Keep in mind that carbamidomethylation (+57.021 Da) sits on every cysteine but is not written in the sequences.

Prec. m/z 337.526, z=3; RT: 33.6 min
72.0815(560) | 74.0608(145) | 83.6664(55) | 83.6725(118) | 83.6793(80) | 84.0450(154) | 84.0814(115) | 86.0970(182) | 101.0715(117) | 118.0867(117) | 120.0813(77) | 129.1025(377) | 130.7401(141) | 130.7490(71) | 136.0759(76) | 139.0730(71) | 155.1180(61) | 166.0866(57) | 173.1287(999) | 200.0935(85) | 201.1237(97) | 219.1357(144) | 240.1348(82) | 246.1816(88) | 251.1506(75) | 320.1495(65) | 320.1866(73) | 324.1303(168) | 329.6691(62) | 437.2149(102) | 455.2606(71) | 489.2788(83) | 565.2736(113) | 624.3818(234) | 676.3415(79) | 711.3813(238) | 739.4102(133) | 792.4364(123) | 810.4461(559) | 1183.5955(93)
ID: TVADHIQKV
Confidence: 0.99
Calculated monoisotopic mass: 1009.5556 Da
Share of listed intensity explained: 64%
Cleavages seen: 6 of 8
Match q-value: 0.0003
Species: Homo sapiens
Order taken from the database: H5-Q7
Annotated peaks: Imm-V at 72.0815 | a1 at 74.0608 | Imm-Q-17 at 84.0450 | Imm-K-17 at 84.0814 | Imm-L/I at 86.0970 | Imm-Q at 101.0715 | y1 at 118.0867 | a2 at 173.1287 | b2 at 201.1237 | y2 at 246.1816 | HI internal at 251.1506 | ADH internal at 324.1303 | ADHI internal at 437.2149 | y8^2+ at 455.2606 | y5 at 624.3818 | y6 at 739.4102 | y7-18 at 792.4364 | y7 at 810.4461

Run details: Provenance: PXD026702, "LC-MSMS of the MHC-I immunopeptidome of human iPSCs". Biological source: Homo sapiens. The study profiles MHC class I-presented peptides of human induced pluripotent stem cells to find pluripotency-associated peptides that could serve as shared tumor-specific antigens. Three iPSC lines were analysed either untreated or after interferon gamma treatment to raise MHC-I levels, each in two technical injections. Protease: none. The mass spectrometer was Q Exactive HF.